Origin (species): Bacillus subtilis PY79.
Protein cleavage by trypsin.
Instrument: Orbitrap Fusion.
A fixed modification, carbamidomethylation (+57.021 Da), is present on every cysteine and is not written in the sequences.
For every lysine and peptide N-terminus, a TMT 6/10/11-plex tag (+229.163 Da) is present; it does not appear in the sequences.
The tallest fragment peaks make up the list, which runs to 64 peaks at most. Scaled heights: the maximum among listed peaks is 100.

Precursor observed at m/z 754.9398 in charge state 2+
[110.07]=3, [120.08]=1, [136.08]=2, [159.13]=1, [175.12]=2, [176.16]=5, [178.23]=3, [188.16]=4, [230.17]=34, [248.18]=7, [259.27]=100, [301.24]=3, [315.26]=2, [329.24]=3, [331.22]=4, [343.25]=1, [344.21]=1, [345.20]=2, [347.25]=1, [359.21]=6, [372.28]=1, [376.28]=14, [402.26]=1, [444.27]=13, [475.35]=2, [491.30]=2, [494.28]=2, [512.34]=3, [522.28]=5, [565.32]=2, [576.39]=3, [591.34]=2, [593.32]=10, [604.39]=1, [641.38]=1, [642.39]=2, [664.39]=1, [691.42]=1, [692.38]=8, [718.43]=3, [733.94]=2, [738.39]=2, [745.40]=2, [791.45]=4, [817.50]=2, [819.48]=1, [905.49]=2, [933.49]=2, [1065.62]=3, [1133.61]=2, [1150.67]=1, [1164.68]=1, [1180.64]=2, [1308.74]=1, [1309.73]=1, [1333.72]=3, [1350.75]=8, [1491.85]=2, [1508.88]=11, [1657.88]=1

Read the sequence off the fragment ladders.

A neutral mass of 1507.865 Da follows from the precursor at m/z 754.9398 with charge 2+.

Series: y; read from: C-terminus; start: water plus a proton (19.018):
y1 376.28: +357.26 = K(+229.16)
y2 491.30: +115.02 = D
y3 604.39: +113.09 = L/I
y4 718.43: +114.04 = N
y5 817.50: +99.07 = V
y? 1150.67: +333.17 = a gap that this step does not resolve
Intact peptide (MH+) less the final y ion: 358.20 = E with the terminal +229.16

b series, N-terminal end first, starting from the mass of a proton (1.007):
b1 359.21: +358.20 = E with the terminal +229.16
b2 522.28: +163.07 = Y
b3 593.32: +71.04 = A
b4 692.38: +99.06 = V
b5 791.45: +99.07 = V
b6 905.49: +114.04 = N
b8 1133.61: +228.12 = a gap (could be D + L/I, or E + V, in either order)
Remainder from the last b ion to MH+ minus water: 357.25 = K(+229.16)

The matched sequence, EYAVVNLDK, has a theoretical mass of 1507.865 Da. The masses do not tell L from I, so that choice is not read from the ladders.

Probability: 99%
Labelled peaks: 376.28 -> y(1); 491.30 -> y(2); 604.39 -> y(3); 718.43 -> y(4); 817.50 -> y(5); 1150.67 -> y(8); 359.21 -> b(1); 522.28 -> b(2); 593.32 -> b(3); 692.38 -> b(4); 791.45 -> b(5); 905.49 -> b(6); 1133.61 -> b(8); 331.22 -> a(1); 494.28 -> a(2); 565.32 -> a(3); 664.39 -> a(4); 1508.88 -> parent; 136.08 -> Imm-Y; 230.17 -> tag ion